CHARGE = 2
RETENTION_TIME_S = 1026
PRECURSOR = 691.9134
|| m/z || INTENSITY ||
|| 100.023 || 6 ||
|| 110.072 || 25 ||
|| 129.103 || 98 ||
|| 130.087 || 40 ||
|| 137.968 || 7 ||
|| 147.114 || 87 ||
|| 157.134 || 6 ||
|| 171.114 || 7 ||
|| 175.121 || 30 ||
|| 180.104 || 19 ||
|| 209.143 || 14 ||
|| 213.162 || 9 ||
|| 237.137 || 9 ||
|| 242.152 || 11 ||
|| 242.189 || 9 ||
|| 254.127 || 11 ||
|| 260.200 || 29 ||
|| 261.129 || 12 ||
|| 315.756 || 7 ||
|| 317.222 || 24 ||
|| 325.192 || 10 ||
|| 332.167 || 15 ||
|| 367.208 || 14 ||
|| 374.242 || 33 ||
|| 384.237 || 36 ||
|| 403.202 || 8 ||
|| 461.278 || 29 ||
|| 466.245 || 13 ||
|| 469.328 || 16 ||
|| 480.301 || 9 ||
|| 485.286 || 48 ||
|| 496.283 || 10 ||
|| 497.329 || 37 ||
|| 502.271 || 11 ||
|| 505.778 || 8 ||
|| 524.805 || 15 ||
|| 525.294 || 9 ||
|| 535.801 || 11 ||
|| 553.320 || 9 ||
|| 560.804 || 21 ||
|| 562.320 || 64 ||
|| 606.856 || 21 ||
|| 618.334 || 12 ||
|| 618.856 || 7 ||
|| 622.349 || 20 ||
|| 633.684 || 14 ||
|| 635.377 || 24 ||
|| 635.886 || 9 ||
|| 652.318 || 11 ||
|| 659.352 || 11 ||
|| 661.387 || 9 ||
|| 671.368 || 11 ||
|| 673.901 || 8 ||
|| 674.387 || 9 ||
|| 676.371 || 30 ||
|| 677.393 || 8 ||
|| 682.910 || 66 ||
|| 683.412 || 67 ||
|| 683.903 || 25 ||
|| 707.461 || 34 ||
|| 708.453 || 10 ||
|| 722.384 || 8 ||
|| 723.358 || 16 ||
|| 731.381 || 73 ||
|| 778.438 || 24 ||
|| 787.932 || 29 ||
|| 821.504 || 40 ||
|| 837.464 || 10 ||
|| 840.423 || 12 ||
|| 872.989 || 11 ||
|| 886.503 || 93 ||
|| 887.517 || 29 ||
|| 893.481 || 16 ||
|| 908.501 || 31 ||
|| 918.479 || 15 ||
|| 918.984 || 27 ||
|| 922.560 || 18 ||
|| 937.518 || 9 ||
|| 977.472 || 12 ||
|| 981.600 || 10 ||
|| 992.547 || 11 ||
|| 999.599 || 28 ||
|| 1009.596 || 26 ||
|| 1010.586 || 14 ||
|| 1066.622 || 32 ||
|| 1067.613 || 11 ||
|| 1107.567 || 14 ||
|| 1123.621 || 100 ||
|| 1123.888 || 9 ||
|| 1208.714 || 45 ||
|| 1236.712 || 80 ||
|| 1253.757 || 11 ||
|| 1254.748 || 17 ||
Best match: IGGRIPINTSGGLK [confident, 99%]
Modified residues: none; Molecular formula: C60H107N19O18; Calculated monoisotopic mass: 1381.8041 Da; Mass error: +5.9 ppm; Protein: Non-specific lipid-transfer protein (DEACI_1605, A0A8S0WFD8); Residues: 332-345; Species: Acididesulfobacillus acetoxydans; Measured neutral mass: 1381.812 Da; Residues whose order the peaks leave open: G3-R4, P6-I7
Annotation:
129.10 → y1-H2O
130.09 → y1-NH3
147.11 → y1
171.11 → b2
242.19 → y2-H2O
260.20 → y2
317.22 → y3
325.19 → internal PIN
367.21 → b4-NH3
374.24 → y4
384.24 → b4
461.28 → y5
469.33 → a5
480.30 → b5-NH3
496.28 → b10-H2O++
497.33 → b5
524.81 → b11-H2O++
525.29 → b11-NH3++
553.32 → b12-H2O++
562.32 → y6
606.86 → y12++
618.86 → b13++
635.38 → y13++
659.35 → y7-NH3
676.37 → y7
682.91 → precursor-H2O++
683.41 → precursor-NH3++
707.46 → b7
821.50 → b8
886.50 → y9
922.56 → b9
992.55 → b10-NH3
999.60 → y10
1009.60 → b10
1066.62 → b11
1123.62 → b12
1208.71 → a13
1236.71 → b13
Likely also present: IM(ox)AAVLPEKDVDGVHPVNR, charge 3, m/z 692.71; its peaks: y1 175.12, b2 261.13, b3 332.17, b4 403.20, y4 485.29, b5 502.27, y5 622.35, y7 778.44, y10 1107.57

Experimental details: The sample comes from Acididesulfobacillus acetoxydans. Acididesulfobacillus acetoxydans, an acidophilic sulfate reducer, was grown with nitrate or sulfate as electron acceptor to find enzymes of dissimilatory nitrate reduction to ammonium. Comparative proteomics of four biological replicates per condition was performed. Enzyme: trypsin. Peptides were fragmented with HCD and the spectra were recorded on Orbitrap Exploris 480.